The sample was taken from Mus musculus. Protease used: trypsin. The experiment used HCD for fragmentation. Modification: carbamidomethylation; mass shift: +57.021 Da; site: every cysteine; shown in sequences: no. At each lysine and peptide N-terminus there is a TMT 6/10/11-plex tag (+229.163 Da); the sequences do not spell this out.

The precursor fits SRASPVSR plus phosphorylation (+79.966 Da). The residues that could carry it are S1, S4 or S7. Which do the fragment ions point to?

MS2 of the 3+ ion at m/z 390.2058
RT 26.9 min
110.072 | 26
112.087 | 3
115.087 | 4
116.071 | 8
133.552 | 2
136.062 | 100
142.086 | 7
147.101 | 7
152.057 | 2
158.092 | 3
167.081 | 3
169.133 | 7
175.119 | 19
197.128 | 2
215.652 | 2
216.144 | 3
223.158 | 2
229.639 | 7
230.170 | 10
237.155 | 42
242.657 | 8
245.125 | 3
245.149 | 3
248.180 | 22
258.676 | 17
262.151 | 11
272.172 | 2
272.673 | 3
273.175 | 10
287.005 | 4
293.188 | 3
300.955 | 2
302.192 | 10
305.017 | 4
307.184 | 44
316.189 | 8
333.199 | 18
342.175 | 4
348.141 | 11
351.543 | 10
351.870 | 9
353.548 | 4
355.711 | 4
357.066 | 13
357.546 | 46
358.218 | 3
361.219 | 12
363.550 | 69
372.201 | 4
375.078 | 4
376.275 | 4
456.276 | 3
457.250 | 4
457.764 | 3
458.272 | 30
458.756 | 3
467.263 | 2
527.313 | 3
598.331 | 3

The site is S4: SRAS(+79.97)PVSR. A modification at S4 accounts for b2++ at 237.155 and b3++ at 272.673, whereas one at S1 does not. S4 fits y2 at 262.151, y3 at 361.219 and y4 at 458.272; the alternative, S7, fails to.

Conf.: confident
Fragment matches:
Imm-R-NH3	112.087
y1-NH3	158.092
y1	175.119
y4++	229.639
whole tag	230.170
b2++	237.155
y2-NH3	245.125
y2	262.151
b3++	272.673
b4-H3PO4++	307.184
b5-H3PO4++	355.711
prec-H3PO4+++	357.546
y3	361.219
b2-NH3	456.276
y4	458.272
b3-NH3	527.313
y6-H3PO4	598.331